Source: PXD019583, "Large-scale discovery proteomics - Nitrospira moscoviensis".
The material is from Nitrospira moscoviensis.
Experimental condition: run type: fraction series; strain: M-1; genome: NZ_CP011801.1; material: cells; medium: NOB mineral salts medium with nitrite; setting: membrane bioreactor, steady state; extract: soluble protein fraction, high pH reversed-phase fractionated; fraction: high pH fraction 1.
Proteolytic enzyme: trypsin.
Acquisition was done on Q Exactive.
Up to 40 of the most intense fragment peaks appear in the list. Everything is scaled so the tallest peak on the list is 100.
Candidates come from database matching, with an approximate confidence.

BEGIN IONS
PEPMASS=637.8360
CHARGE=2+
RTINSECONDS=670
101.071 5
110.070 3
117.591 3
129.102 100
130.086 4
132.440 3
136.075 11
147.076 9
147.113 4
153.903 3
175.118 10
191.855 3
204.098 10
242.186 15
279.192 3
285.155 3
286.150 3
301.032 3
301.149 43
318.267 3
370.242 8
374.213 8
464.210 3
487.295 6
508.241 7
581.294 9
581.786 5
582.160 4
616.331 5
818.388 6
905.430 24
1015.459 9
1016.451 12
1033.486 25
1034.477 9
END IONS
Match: IKQSSDELAQR
P(correct): 99%
Molecular formula: C52H91N17O20
Monoisotopic mass: 1273.6626 Da
Precursor mass error: -4.1 ppm
Matched intensity: 38%
Cleavages seen: 8 of 10
Protein match: Putative Tol-Pal system protein YbgF (Modular protein) (NITMOv2_3694, A0A0K2GGL8)
Taxon: Nitrospira moscoviensis
Order not shown by the fragments: S5-D6, A9-Q10
Peaks accounted for: 175.118 (y1); 374.213 (y3); 487.295 (y4); 616.331 (y5); 818.388 (y7); 905.430 (y8); 1033.486 (y9); 581.294 (y10(2+)); 242.186 (b2); 370.242 (b3); 286.150 (y2-NH3); 1016.451 (y9-NH3); 508.241 (y9-H2O(2+)); 101.071 (Imm-Q)